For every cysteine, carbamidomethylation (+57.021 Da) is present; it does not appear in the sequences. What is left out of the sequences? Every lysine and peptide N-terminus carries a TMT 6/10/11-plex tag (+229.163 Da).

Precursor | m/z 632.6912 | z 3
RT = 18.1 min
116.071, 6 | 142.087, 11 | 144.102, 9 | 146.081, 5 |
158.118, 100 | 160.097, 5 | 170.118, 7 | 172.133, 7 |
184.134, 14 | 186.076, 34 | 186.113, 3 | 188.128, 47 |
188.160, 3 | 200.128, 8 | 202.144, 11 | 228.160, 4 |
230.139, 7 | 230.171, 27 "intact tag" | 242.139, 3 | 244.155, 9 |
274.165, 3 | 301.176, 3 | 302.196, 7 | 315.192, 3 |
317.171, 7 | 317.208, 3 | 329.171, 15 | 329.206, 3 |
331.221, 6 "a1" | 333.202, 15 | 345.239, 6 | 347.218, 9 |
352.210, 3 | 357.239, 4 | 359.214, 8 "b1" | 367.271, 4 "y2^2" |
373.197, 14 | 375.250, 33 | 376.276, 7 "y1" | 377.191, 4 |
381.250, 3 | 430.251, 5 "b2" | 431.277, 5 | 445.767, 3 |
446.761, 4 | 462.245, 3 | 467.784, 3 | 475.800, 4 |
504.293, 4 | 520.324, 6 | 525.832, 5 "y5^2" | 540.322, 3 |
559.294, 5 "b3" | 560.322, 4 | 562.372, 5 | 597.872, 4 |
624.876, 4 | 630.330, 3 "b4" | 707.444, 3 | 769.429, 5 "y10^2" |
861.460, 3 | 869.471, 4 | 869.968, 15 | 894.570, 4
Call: EAEASESTEKK
Confidence: 90%
Formula: C72[13C]12H141N16[15N]3O29; Intensity explained: 13%; Bond coverage: 7 of 10; Source protein: Nucleolar complex protein 3 homolog (Noc3l, Q8VI84)

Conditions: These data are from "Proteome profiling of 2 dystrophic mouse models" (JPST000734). Sampled organism(s): Mus musculus. Sample conditions: strain: C57BL/6 background; material: tibialis anterior muscle; health: mixed: healthy and Duchenne muscular dystrophy models; multiplexed genotypes: wild type, mdx, mdx52 (3 mice each); fraction: IEF fraction 48. The digest was prepared with trypsin. Which instrument and fragmentation? Q Exactive and HCD.